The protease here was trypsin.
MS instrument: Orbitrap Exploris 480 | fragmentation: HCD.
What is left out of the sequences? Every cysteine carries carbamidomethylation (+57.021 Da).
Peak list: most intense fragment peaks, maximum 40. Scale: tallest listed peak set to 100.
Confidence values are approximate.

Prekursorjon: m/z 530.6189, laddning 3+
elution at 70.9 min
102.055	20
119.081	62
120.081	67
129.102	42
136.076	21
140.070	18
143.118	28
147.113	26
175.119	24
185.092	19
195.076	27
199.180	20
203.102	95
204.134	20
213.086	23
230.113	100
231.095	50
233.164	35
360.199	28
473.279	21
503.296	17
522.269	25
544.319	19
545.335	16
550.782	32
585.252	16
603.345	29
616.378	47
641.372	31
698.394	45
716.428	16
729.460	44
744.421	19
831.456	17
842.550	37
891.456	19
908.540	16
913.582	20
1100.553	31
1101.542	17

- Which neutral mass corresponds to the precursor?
  First m/z − 1.00728, then × 3: 1588.835 Da.

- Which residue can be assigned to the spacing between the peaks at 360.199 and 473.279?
  They sit 113.080 apart, and that matches leucine or isoleucine (L/I) (residue mass 113.084).

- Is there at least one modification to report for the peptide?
  No, nothing to report.

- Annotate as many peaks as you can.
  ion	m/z
y1 +R	175.119
y3 +GQ	360.199
y4 +L	473.279
y5 +A	544.319
y6 +P	641.372
y7 +G	698.394
y10(2+) +PPI	503.296

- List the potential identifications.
  AGSANPSPPIGPALGQR
Estimated probability: 0.99
Next best: none found
Apparently also in the isolation window: TQLFGPDDIDNVKK, 3+, precursor 530.60. Ions: y1 147.113, b2 230.113, y5 603.345, y6 716.428, y7 831.456, y10 1100.553